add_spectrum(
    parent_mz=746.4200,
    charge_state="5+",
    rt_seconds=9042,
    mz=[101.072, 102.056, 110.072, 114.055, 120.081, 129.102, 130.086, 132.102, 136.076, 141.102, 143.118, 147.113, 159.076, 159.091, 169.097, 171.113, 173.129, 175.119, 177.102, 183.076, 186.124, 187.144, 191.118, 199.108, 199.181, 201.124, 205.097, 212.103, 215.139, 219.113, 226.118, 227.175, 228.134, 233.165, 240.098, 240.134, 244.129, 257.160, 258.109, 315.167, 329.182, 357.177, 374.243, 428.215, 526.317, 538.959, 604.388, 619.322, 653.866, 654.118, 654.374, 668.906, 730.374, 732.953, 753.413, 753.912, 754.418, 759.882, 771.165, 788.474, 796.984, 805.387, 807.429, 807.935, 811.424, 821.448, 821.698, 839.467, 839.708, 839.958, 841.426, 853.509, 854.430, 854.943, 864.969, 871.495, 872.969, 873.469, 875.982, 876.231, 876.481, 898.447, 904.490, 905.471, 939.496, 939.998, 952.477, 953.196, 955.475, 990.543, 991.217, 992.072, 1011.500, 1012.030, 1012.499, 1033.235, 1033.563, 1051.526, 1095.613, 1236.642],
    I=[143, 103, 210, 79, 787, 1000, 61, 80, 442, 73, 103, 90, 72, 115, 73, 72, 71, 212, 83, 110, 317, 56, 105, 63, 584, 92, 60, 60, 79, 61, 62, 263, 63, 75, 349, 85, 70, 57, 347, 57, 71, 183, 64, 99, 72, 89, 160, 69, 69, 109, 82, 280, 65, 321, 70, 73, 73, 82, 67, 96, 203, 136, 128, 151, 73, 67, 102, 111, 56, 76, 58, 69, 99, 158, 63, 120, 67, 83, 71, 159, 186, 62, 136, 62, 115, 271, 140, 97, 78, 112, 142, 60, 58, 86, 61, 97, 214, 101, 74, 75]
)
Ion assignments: 120.081 -> F immonium | 199.181 -> a2 | 136.076 -> Y immonium | 732.953 -> y12^2+ | 668.906 -> y11^2+ | 227.175 -> b2 | 1033.563 -> y26^3+ isotope | 175.119 -> y1 | 110.072 -> H immonium | 796.984 -> y13^2+ | 604.388 -> y10^2+ | 101.072 -> Q immonium | 871.495 -> y22^3+ | 990.543 -> y25^3+ | 102.056 -> E immonium | 1033.235 -> y26^3+ | 788.474 -> y13-NH3^2+ | 873.469 -> b16^2+ isotope | 872.969 -> b16^2+ | 374.243 -> b3 | 992.072 -> y16^2+ | 257.160 -> AGK internal
Best hit: LIFAGKQLEDGRTLSDYNIQKESTLHLVLRLR via the M+1 peak (fairly high)
Calculated mass: 3726.0581 Da
Matched intensity: 35%

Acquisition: Species: Homo sapiens. Conditions of this sample: material: peripheral blood mononuclear cells; treatment: inflammatory stimulation plus dexamethasone; extract: nuclear proteins; method: Q Exactive LC-MS/MS. enzyme=trypsin. Fragmentation: HCD.